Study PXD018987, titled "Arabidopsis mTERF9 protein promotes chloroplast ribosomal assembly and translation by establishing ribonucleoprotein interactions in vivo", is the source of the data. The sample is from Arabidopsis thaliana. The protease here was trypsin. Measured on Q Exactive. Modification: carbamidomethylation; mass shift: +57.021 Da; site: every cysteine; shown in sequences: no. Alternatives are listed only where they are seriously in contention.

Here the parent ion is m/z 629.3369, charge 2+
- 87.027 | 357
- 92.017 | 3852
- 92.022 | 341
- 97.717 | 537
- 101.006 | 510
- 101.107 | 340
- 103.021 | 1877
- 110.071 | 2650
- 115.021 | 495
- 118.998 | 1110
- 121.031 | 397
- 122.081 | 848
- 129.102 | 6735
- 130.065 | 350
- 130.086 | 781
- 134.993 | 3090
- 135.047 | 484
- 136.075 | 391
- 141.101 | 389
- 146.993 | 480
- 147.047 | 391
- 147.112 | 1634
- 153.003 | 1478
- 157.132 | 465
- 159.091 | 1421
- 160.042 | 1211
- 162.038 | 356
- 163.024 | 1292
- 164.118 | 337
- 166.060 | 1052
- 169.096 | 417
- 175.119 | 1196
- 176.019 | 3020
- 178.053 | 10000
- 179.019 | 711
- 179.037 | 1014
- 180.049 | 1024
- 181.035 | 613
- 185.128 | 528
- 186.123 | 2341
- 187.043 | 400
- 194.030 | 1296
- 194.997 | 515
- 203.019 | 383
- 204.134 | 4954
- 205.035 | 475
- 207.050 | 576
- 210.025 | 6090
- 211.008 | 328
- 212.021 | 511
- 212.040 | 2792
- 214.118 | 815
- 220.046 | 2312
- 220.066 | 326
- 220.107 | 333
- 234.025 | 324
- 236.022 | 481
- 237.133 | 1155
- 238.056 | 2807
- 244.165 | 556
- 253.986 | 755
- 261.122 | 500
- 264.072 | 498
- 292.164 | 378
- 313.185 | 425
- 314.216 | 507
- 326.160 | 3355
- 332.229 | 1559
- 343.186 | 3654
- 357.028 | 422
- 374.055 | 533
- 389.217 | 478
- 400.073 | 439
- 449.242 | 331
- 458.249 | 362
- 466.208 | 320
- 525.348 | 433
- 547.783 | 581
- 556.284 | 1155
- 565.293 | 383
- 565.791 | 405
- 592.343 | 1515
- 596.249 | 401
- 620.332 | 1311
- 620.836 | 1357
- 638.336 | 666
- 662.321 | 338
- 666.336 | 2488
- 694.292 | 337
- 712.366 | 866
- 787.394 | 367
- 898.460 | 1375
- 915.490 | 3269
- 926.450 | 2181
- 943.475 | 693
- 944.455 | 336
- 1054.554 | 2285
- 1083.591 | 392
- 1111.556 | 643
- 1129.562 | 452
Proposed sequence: WRPPEPYKGK
Assignment confidence: high
Modified residues: none; Formula: C60H88N16O14; Explained intensity: 39%; Bond coverage: 5 of 9; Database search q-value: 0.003; Order taken from the database: W1-R2, P3-E5, P6-Y7
Fragment assignments: 129.102 y1-H2O+; 204.134 y2+; 343.186 b2+; 326.160 b2-NH3+; 915.490 y8+; 666.336 b5+; 186.123 y2-H2O+; 1054.554 b8+; 926.450 b7+; 147.112 y1+; 332.229 y3+; 592.343 y5+; 159.091 W immonium; 898.460 y8-NH3+; 620.836 precursor-H2O++ 13C; 620.332 precursor-H2O++; 556.284 b9++; 712.366 internal-PPEPYK; 130.086 y1-NH3+; 638.336 a5+; 1111.556 b9+; 314.216 y3-H2O+; 389.217 internal-PYK; 136.075 Y immonium; 458.249 y8++; 101.107 K immonium; 449.242 y8-H2O++